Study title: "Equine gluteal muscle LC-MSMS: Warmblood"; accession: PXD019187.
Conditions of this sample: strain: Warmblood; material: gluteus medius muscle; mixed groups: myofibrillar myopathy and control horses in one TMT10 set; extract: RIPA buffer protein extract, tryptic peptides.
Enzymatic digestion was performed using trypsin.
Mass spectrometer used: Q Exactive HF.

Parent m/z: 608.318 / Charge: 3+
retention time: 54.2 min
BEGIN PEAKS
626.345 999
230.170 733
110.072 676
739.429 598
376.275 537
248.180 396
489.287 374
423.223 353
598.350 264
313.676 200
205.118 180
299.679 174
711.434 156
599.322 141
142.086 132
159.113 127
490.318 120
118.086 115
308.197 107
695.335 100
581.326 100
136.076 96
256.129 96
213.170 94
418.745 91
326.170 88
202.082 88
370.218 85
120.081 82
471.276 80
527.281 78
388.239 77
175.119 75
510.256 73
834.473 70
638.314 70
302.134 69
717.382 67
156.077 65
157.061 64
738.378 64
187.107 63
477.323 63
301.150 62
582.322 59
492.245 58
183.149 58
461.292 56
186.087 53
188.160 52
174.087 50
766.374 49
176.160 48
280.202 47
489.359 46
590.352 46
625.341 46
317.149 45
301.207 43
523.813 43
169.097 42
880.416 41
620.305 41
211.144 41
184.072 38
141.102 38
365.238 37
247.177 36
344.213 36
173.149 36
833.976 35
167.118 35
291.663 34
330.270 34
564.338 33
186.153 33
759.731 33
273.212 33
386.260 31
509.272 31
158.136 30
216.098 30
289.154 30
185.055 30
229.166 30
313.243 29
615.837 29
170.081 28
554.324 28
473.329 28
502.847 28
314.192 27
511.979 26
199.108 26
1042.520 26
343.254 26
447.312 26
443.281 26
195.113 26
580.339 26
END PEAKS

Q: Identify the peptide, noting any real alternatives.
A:
* (tmt)-ASTHIPPLDSQGANSV	99%

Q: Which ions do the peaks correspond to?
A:
m/z 118.086: y1
m/z 205.118: y2
m/z 301.207: b1
m/z 388.239: b2
m/z 489.287: b3
m/z 626.345: b4
m/z 313.676: b4++
m/z 739.429: b5
m/z 370.218: b5++
m/z 418.745: b6++
m/z 523.813: b8++
m/z 581.326: b9++
m/z 717.382: b12++
m/z 187.107: y2-H2O
m/z 301.150: y3-H2O
m/z 302.134: y3-NH3
m/z 471.276: b3-H2O
m/z 615.837: b10-H2O++
m/z 273.212: a1
m/z 461.292: a3
m/z 598.350: a4
m/z 711.434: a5
m/z 308.197: IPP internal
m/z 326.170: PLD internal
m/z 423.223: PPLD internal
m/z 510.256: PPLDS internal
m/z 638.314: PPLDSQ internal
m/z 110.072: imm H
m/z 230.170: cleaved tag

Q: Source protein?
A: Protein phosphatase 1 regulatory subunit 1A (PPP1R1A, A0A3Q2HRU2), residues 264 to 279.

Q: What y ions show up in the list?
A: y1 and y2.